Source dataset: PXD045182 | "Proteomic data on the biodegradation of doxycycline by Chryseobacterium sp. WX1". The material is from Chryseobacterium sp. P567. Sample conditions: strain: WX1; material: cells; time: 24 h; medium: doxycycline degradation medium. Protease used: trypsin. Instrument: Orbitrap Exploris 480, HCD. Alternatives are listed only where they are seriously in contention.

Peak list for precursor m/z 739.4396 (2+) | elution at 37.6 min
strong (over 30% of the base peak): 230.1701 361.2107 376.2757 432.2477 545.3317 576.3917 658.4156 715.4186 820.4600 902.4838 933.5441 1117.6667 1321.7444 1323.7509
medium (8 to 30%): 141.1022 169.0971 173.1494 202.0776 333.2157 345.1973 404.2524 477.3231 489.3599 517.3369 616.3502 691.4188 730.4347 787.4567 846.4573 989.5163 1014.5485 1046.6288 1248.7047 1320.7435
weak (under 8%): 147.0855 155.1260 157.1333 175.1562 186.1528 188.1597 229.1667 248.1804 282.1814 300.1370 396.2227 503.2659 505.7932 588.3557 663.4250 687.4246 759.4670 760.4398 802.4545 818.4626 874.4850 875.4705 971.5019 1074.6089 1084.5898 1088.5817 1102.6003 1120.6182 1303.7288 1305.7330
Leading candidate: (tmt)-MAIIEDSLK(tmt)
Probability correct: 99%
Alternative assignments: none close
PTMs: a TMT 6/10/11-plex tag on the N-terminus and a TMT 6/10/11-plex tag on K9; Elemental formula: C60[13C]8H118N12[15N]2O19S; Calculated monoisotopic mass: 1476.8627 Da; Matched intensity: 65%; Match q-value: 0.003; Precursor neutral mass: 1476.865 Da; Cleavage: one end was not made by the enzyme; Order not shown by the fragments: none
Marked peaks:
whole tag: 230.1701
a1: 333.2157
b1: 361.2107
y1: 376.2757
a2: 404.2524
b2: 432.2477
y2: 489.3599
a3: 517.3369
b3: 545.3317
y3: 576.3917
b4: 658.4156
y4: 691.4188
precursor-18^2: 730.4347
a5: 759.4670
b5: 787.4567
y5-18: 802.4545
y5: 820.4600
a6: 874.4850
b6: 902.4838
y6: 933.5441
b7-18: 971.5019
b7: 989.5163
y7: 1046.6288
a8: 1074.6089
b8-18: 1084.5898
b8: 1102.6003
y8: 1117.6667